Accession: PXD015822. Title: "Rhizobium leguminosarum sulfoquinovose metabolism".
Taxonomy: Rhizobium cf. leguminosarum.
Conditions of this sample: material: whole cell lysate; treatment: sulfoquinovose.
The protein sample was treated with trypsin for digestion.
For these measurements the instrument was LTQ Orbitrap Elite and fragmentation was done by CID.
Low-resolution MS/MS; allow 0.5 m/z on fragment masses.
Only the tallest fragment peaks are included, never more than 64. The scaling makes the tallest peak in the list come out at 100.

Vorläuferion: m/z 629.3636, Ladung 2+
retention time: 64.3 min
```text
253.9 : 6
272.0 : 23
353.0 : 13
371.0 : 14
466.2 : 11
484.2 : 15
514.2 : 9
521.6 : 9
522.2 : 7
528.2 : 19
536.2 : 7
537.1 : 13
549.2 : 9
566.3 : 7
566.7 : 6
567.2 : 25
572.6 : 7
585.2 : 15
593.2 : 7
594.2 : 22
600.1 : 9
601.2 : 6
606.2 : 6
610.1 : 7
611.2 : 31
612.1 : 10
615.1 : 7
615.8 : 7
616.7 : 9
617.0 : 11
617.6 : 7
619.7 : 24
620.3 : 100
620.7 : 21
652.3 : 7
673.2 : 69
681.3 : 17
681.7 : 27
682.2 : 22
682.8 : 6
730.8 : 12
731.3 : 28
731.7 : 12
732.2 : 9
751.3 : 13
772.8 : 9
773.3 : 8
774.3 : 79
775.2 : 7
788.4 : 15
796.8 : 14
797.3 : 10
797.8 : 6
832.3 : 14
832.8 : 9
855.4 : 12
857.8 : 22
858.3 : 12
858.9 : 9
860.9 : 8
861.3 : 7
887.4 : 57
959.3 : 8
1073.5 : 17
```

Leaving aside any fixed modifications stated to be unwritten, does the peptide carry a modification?
Modifications to report: none.

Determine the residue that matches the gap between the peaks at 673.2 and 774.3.
The gap amounts to 101.1; the matching residue is threonine (T) at residue mass 101.0.

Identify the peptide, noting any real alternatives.
IASVLTPGQLMK
Estimated confidence: near certain
Other candidates: n/a

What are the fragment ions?
m/z 253.9: b3-H2O
m/z 272.0: b3
m/z 353.0: b4-H2O
m/z 371.0: b4
m/z 466.2: b5-H2O
m/z 484.2: b5
m/z 537.1: y10²⁺
m/z 567.2: b6-H2O
m/z 585.2: b6
m/z 620.3: p-H2O²⁺
m/z 673.2: y6
m/z 682.2: b7
m/z 774.3: y7
m/z 775.2: y7 13C
m/z 887.4: y8
m/z 1073.5: y10